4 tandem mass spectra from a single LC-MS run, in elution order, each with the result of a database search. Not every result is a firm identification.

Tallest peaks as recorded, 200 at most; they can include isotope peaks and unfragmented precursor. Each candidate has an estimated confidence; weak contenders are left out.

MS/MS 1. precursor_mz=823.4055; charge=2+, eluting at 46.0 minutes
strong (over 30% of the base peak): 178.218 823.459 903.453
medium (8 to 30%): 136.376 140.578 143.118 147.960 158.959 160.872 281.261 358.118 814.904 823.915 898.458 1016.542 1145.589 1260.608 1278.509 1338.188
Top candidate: GLNTDELGQK[GG]EEAK (confidence 70%) / GLNTDELGQKEEAK[GG] (confidence 20%)
These differ only in where the modification sits.
Organism: Homo sapiens
Peak labels under the best match:
y7	903.453
y8	1016.542
y9	1145.589
y10	1260.608
a2	143.118
parent-NH3++	814.904

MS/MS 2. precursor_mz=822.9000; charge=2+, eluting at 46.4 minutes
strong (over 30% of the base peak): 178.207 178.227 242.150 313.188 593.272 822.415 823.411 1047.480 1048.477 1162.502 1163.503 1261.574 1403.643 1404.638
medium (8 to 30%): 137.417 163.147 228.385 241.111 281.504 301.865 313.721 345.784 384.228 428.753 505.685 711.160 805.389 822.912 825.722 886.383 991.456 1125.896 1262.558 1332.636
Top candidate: LQAAVDGPMDKK[GG]EE (confidence 45%) / LQAAVDGPMDK[GG]KEE (confidence 45%)
These differ only in where the modification sits.
Organism: Homo sapiens
Peak labels under the best match:
y8	1047.480
y9	1162.502
y10	1261.574
y12	1403.643
b2	242.150
b3	313.188
b4	384.228
y8 iso1	1048.477
y9 iso1	1163.503
y12 iso1	1404.638

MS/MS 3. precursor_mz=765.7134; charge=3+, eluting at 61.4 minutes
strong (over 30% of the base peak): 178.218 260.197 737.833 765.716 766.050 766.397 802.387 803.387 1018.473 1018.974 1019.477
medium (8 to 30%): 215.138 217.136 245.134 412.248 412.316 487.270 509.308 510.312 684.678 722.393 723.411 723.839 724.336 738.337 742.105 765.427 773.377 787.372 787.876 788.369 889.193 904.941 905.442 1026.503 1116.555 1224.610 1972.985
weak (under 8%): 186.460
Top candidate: MLK[GG]DKFNEC[Carbamidomethyl]GHVLYADIK (confidence 90%)
Molecular formula: C101H159N27O30S2 | Explained intensity: 54% | Organism: Homo sapiens
Peak labels:
y2	260.197
y15++	904.941
b2	245.134
b3	487.270
b11++	737.833
b12++	787.372
b16++	1018.473
a2	217.136
parent+++	765.716
b11++ iso1	738.337
parent+++ iso1	766.050
b12++ iso1	787.876
y15++ iso1	905.442
b16++ iso1	1018.974
b16++ iso2	1019.477

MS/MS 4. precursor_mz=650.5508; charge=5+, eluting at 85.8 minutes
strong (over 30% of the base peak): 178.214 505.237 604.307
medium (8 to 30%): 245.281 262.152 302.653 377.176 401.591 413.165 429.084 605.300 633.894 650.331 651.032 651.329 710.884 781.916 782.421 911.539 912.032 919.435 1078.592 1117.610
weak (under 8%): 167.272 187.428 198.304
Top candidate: LKPVHGLIFLFK[GG]WQPGEEPAGSVVQDSR (confidence 35%) / LK[GG]PVHGLIFLFKWQPGEEPAGSVVQDSR (confidence 25%) / none of these (confidence 40%)
These differ only in where the modification sits.
Peak labels under the best match:
y2	262.152
y3	377.176
y4	505.237
y5	604.307
y5++	302.653
b14++	911.539
b18++	1117.610
int PGEE	413.165

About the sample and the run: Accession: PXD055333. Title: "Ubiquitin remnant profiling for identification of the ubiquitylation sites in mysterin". Sample: Homo sapiens. Recorded for this sample: strain: HEK293T; material: cells; genotype: mysterin RZ finger mutant (H4509A) overexpression; extract: K-ε-GG ubiquitin remnant peptide enrichment. enzyme=trypsin. Spectra were recorded on Orbitrap Fusion Lumos using HCD fragmentation.